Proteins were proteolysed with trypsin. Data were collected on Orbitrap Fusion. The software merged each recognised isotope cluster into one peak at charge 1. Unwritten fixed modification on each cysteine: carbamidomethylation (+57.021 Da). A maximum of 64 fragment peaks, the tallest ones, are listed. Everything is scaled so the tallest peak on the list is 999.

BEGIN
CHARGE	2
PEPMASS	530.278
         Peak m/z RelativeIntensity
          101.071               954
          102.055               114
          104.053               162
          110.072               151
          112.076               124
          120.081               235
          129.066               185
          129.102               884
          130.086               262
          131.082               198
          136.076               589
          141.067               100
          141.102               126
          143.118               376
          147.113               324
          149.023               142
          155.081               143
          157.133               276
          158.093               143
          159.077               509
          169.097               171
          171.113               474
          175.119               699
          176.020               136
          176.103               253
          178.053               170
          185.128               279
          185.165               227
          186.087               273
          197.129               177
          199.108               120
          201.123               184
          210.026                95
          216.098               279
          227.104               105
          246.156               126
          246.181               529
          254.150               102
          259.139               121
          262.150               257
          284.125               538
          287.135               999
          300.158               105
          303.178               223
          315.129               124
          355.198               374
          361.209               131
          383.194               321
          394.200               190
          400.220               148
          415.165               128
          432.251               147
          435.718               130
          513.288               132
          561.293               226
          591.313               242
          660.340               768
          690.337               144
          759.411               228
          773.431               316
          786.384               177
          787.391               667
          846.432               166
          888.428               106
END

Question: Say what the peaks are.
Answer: 287.135 [b_3], 101.071 [immonium Q], 129.102 [y_1-H2O], 660.340 [y_6], 284.125 [PAD internal], 246.181 [y_2], 159.077 [b_2], 147.113 [y_1], 383.194 [b_4-NH3], 773.431 [y_7], 130.086 [y_1-NH3], 131.082 [a_2], 104.053 [immonium M], 400.220 [b_4], 432.251 [y_4], 361.209 [y_3], 415.165 [MPAD internal], 259.139 [a_3], 141.067 [b_2-H2O]

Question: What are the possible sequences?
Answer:
1) TGQLMPADVK, probability 0.99

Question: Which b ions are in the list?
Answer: b2, b3 and b4.

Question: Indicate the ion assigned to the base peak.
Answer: m/z 287.135 is b_3: the first 3 residues (TGQ), charge 1+.

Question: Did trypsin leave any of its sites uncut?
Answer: None present.

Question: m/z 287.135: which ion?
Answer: The signal at m/z 287.135 is annotated b_3: the first 3 residues (TGQ), charge 1+.